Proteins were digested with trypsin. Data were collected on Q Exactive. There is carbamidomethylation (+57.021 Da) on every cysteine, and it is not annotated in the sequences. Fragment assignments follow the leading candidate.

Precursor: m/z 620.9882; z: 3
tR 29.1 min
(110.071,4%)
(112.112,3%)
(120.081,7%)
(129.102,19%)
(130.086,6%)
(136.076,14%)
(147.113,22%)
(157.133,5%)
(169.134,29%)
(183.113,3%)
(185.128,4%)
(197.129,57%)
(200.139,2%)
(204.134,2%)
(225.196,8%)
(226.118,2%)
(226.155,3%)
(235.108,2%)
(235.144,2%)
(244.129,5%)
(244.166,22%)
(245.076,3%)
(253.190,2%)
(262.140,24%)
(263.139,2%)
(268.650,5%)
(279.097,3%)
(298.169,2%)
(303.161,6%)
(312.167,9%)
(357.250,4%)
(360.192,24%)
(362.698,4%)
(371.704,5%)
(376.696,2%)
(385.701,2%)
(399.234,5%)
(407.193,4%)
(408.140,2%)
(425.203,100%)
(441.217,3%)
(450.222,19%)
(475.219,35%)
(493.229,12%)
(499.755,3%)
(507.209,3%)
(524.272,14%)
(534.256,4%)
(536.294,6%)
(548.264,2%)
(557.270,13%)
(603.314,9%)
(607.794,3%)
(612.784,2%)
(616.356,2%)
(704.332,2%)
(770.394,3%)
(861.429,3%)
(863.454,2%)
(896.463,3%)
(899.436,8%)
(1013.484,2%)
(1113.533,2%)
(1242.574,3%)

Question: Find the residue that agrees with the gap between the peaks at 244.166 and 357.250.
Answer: Delta = 113.084; match: leucine or isoleucine (L/I) (residue mass 113.084).

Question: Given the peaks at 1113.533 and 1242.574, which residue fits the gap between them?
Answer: The two peaks differ by 129.041; this matches glutamate (E), residue mass 129.043.

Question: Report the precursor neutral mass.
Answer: Taking the proton mass 1.00728 off the m/z and then multiplying by 3 gives 1859.943 Da.

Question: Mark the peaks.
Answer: y1 +K = 147.113 | y2 +P = 244.166 | y3 +L = 357.250 | y7 = 863.454 | b3 +RIE = 399.234 | b4 +H = 536.294 | b4++ = 268.650 | b5++ +S = 312.167 | b6 +F = 770.394 | b6++ = 385.701 | b7 +E = 899.436 | b7++ = 450.222 | b8++ +V = 499.755 | b9 +D = 1113.533 | b9++ = 557.270 | b10 +E = 1242.574 | y1-H2O = 129.102 | y1-NH3 = 130.086 | y2-H2O = 226.155 | b5-H2O++ = 303.161 | b6-H2O++ = 376.696 | b7-H2O++ = 441.217 | b9-H2O++ = 548.264 | b10-H2O++ = 612.784 | int DEY = 408.140 | int VDEY = 507.209 | Imm-H = 110.071 | Imm-F = 120.081 | Imm-Y = 136.076

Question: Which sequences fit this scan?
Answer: RIEHSFEVDEYVLPK
Confidence: 0.99
Not ruled out: n/a

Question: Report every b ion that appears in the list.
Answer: b3, b4, b5, b6, b7, b8, b9 and b10.

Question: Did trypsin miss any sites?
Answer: n = 1; after R1.